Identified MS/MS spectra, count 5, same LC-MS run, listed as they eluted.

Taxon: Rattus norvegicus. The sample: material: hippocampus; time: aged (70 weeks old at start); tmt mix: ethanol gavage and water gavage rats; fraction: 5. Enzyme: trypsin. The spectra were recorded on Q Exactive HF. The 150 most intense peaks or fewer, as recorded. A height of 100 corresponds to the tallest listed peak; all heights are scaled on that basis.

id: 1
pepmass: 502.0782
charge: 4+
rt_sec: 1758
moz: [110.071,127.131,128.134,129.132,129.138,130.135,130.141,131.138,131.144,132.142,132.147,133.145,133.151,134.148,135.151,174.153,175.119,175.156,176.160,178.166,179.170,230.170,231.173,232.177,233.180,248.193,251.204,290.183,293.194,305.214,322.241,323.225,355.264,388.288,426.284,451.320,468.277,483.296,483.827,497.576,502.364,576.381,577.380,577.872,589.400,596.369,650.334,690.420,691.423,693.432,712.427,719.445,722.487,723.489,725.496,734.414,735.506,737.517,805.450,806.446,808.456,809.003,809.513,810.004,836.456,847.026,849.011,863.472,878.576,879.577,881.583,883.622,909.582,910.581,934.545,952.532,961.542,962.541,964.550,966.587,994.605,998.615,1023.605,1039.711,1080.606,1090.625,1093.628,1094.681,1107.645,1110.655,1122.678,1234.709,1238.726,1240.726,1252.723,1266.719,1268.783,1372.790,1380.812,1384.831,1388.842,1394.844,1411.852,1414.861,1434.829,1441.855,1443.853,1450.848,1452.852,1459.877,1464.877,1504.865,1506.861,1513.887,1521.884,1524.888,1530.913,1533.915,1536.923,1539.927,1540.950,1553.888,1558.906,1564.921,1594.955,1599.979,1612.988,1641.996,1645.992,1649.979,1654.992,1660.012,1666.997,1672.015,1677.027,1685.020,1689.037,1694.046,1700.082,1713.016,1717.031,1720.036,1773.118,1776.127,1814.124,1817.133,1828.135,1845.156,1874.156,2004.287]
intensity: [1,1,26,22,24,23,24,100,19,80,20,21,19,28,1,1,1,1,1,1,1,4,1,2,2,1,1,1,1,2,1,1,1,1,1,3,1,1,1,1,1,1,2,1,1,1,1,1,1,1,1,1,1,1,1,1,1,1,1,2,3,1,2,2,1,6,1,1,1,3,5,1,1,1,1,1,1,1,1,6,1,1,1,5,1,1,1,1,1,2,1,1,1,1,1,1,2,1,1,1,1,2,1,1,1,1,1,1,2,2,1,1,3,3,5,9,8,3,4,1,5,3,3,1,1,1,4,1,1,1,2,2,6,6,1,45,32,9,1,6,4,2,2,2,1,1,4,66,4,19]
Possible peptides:
  (tmtpro)-K(tmtpro)NDGVK(tmtpro)K(tmtpro) - probable
Formula: C65[13C]28H161N15[15N]8O23
Calculated monoisotopic mass: 2004.2838 Da
Bonds covered: 6 of 6
Peak labels: reporter (127.131), reporter (128.134), reporter (129.132), reporter (129.138), reporter (130.135), reporter (130.141), reporter (131.138), reporter (131.144), reporter (132.142), reporter (132.147), reporter (133.145), reporter (133.151), reporter (134.148), reporter (135.151), whole tag (305.214), b2^2 (426.284), y1 (451.320), precursor-H2O^4 (497.576), y5^2 (577.872), b1 (737.517), y2 (883.622), b3 (966.587), b4 (1023.605), y4 (1039.711), a5 (1094.681), b5 (1122.678), y6 (1268.783)

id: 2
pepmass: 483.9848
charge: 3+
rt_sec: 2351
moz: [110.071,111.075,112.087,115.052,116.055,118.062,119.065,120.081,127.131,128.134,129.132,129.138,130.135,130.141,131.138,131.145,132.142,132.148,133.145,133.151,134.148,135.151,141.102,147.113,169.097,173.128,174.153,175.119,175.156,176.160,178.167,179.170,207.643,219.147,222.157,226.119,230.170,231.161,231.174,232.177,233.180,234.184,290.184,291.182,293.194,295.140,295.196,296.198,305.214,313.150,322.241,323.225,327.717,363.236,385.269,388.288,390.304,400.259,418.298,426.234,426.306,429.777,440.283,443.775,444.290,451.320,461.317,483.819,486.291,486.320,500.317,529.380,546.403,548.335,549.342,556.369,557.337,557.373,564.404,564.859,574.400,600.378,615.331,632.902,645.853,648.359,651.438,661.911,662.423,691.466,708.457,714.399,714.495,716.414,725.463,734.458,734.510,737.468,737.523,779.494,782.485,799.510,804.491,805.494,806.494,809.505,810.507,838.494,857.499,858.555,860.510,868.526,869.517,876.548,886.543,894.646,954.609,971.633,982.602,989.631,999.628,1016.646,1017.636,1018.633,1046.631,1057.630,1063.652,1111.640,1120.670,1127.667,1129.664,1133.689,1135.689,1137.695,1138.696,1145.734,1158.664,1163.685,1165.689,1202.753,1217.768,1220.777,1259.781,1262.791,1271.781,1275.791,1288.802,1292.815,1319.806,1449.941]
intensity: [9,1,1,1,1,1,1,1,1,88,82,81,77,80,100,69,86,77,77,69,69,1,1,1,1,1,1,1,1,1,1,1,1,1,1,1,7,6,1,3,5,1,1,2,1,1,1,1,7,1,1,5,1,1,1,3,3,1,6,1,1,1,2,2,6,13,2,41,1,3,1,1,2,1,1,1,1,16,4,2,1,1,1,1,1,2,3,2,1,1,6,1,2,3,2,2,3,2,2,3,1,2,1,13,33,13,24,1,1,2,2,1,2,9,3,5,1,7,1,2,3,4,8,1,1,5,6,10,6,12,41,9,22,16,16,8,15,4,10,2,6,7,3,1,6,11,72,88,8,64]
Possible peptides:
  (tmtpro)-RIPAGSLK(tmtpro) - probable
Formula: C53[13C]14H118N14[15N]4O16
Calculated monoisotopic mass: 1448.9324 Da
Bonds covered: 7 of 7
Peak labels: imm. R-NH3 (112.087), reporter (127.131), reporter (128.134), reporter (129.132), reporter (129.138), reporter (130.135), reporter (130.141), reporter (131.138), reporter (131.145), reporter (132.142), reporter (132.148), reporter (133.145), reporter (133.151), reporter (134.148), reporter (135.151), b1^2 (231.161), whole tag (305.214), b3-NH3^2 (327.717), b4-NH3^2 (363.236), b5^2 (400.259), y6-H2O^2 (429.777), b6^2 (443.775), y1 (451.320), b1 (461.317), b7^2 (500.317), a2 (546.403), b2-NH3 (557.373), y2 (564.404), b2 (574.400), y3 (651.438), y4 (708.457), b4-NH3 (725.463), y5 (779.494), b5-NH3 (782.485), b5 (799.510), b6-H2O (868.526), b6-NH3 (869.517), y6 (876.548), b6 (886.543), a7 (971.633), b7-NH3 (982.602), y7 (989.631), b7 (999.628), precursor (1449.941)

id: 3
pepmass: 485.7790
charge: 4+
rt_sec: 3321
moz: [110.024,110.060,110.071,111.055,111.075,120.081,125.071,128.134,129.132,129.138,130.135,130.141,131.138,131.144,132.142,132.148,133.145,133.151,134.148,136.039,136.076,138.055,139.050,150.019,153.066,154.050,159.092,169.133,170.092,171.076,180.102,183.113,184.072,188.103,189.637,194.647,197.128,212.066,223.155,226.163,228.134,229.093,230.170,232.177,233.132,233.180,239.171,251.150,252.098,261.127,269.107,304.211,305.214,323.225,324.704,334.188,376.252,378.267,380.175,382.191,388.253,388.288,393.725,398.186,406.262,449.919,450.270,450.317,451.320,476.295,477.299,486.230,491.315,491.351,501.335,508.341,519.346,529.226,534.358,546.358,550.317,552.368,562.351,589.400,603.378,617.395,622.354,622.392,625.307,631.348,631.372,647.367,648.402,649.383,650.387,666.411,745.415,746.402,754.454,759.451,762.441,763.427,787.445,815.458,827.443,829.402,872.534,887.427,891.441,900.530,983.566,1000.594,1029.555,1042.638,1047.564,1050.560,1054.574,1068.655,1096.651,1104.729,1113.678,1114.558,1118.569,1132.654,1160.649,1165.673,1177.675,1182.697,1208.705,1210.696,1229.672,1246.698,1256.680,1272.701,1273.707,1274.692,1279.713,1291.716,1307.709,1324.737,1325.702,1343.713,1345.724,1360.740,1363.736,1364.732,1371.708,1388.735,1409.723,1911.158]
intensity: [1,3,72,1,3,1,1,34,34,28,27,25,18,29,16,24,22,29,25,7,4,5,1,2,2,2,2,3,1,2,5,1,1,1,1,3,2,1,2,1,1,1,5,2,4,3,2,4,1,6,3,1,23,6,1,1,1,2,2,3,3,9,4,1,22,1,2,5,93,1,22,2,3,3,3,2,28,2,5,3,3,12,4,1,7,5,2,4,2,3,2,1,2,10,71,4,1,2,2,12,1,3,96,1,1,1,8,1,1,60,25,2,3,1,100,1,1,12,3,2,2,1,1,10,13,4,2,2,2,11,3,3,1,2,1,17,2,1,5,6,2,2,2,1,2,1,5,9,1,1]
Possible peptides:
  (tmtpro)-TIMHLM(ox)INNTK(tmtpro) - secure
Formula: C72[13C]14H148N18[15N]4O23S2
Calculated monoisotopic mass: 1939.0880 Da
Bonds covered: 10 of 10
Peak labels: imm. H (110.071), imm. H M+1 (111.075), reporter (128.134), reporter (129.132), reporter (129.138), reporter (130.135), reporter (130.141), reporter (131.138), reporter (131.144), reporter (132.142), reporter (132.148), reporter (133.145), reporter (133.151), reporter (134.148), int HL-CO (223.155), y1^2 (226.163), int IN (228.134), int NN (229.093), int LM(ox)-CO (233.132), int HL (251.150), int LM(ox) (261.127), int MH (269.107), whole tag (305.214), y3-H2O^2 (324.704), a1 (378.267), int IMH (382.191), int HLM(ox) (398.186), b1 (406.262), y1 (451.320), a2 (491.351), b2-H2O (501.335), b2 (519.346), int MHLM(ox) (529.226), y2-H2O (534.358), y2 (552.368), a3 (622.392), precursor^3 (647.367), y3-H2O (648.402), y3-NH3 (649.383), b3 (650.387), y3 (666.411), a4 (759.451), y4-H2O (762.441), y4-NH3 (763.427), b4 (787.445), a5 (872.534), b5 (900.530), b6-CH4SO (983.566), b6-H2O (1029.555), b6 (1047.564), b7-CH4SO (1096.651), a7 (1132.654), b7 (1160.649), b8-CH4SO (1210.696), a8 (1246.698), b8-H2O (1256.680), y8-H2O (1272.701), y8-H2O M+1 (1273.707), b8 (1274.692), b9-CH4SO (1324.737), a9 (1360.740), b9-NH3 (1371.708), b9 (1388.735)

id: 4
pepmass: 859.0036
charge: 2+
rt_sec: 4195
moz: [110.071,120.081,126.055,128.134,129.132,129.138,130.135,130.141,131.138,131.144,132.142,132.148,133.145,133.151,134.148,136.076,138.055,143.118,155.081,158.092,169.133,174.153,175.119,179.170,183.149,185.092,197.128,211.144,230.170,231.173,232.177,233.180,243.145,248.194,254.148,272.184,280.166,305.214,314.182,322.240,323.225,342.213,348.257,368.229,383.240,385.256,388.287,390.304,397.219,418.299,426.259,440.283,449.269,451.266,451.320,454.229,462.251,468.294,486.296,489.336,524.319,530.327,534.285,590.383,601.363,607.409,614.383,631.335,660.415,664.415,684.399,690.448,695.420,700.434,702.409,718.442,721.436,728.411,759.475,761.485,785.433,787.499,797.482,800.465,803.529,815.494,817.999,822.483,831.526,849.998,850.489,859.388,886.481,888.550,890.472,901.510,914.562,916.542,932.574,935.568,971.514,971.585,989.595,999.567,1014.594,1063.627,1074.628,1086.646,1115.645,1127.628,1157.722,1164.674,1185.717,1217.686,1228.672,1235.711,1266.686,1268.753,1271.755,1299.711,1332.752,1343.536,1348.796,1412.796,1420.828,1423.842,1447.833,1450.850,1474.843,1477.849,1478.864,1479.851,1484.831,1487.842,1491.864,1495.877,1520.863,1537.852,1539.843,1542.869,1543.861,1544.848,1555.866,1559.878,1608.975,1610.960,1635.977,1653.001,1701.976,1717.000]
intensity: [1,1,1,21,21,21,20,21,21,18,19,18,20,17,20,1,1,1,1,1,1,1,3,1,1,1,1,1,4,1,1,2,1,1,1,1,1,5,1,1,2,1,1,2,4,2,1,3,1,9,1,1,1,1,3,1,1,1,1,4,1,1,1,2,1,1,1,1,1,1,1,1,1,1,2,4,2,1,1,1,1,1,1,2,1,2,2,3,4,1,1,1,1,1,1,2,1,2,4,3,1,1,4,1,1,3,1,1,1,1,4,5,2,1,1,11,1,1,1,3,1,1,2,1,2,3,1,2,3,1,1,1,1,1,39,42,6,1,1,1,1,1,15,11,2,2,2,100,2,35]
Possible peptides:
  (tmtpro)-LATQLTGPVM(ox)PIR - probable
Formula: C70[13C]7H134N18[15N]2O21S
Calculated monoisotopic mass: 1715.9929 Da
Bonds covered: 11 of 12
Peak labels: reporter (128.134), reporter (129.132), reporter (129.138), reporter (130.135), reporter (130.141), reporter (131.138), reporter (131.144), reporter (132.142), reporter (132.148), reporter (133.145), reporter (133.151), reporter (134.148), y1-NH3 (158.092), y1 (175.119), whole tag (305.214), y3-NH3 (368.229), y3 (385.256), a1 (390.304), b1 (418.299), y4-CH4SO (468.294), b2 (489.336), b3 (590.383), y6-CH4SO (664.415), a4 (690.448), b4-H2O (700.434), b4 (718.442), y7-CH4SO (721.436), y6 (728.411), y7 (785.433), a5 (803.529), y8-CH4SO (822.483), b5 (831.526), precursor-H2O^2 (849.998), precursor-NH3^2 (850.489), y8 (886.481), b6-H2O (914.562), b6 (932.574), y9-CH4SO (935.568), b7-H2O (971.585), b7 (989.595), y9 (999.567), y10-CH4SO (1063.627), b8 (1086.646), y10 (1127.628), a9 (1157.722), y11-CH4SO (1164.674), b9 (1185.717), y11 (1228.672), y12-CH4SO (1235.711), b10-CH4SO (1268.753), y12 (1299.711), b10 (1332.752), precursor (1717.000)

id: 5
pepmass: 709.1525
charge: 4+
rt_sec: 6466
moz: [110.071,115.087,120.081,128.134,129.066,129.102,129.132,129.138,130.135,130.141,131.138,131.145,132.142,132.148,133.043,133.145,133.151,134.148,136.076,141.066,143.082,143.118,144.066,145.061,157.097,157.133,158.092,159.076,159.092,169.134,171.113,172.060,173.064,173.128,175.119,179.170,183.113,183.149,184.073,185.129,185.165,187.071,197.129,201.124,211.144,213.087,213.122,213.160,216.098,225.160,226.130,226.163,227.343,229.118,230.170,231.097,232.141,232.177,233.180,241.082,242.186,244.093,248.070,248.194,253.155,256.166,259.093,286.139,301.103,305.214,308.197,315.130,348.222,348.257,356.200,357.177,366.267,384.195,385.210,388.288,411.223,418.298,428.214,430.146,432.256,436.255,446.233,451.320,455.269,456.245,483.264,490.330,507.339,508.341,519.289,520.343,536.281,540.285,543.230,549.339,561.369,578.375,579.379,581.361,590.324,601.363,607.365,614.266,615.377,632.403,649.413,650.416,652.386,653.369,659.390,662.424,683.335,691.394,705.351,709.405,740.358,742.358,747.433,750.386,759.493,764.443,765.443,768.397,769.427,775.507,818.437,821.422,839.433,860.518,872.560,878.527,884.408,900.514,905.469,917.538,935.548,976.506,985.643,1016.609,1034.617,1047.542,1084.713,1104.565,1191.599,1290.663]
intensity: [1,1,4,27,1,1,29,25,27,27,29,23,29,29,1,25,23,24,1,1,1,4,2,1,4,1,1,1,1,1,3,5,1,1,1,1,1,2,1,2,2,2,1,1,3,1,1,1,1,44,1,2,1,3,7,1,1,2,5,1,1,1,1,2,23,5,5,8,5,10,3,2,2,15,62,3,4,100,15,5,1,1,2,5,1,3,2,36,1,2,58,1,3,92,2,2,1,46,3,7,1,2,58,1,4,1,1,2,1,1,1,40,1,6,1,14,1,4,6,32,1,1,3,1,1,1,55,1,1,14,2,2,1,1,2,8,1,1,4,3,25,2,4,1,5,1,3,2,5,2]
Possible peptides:
  (tmtpro)-MIILPLVVC(cam)SLVSGAASLDASSLGR - probable
Formula: C118[13C]7H218N30[15N]2O37S2
Calculated monoisotopic mass: 2832.5778 Da
Bonds covered: 20 of 24
Peak labels: reporter (128.134), reporter (129.132), reporter (129.138), reporter (130.135), reporter (130.141), reporter (131.138), reporter (131.145), reporter (132.142), reporter (132.148), imm. C(cam) (133.043), reporter (133.145), reporter (133.151), reporter (134.148), y1-NH3 (158.092), y1 (175.119), y2 (232.141), whole tag (305.214), y4 (432.256), b1 (436.255), y5 (519.289), b2 (549.339), y6 (590.324), b3 (662.424), y7 (705.351), b4 (775.507), y8 (818.437), b5 (872.560), y9 (905.469), y10 (976.506), b6 (985.643), y11 (1047.542), b7 (1084.713), y12 (1104.565), y13 (1191.599), y14 (1290.663)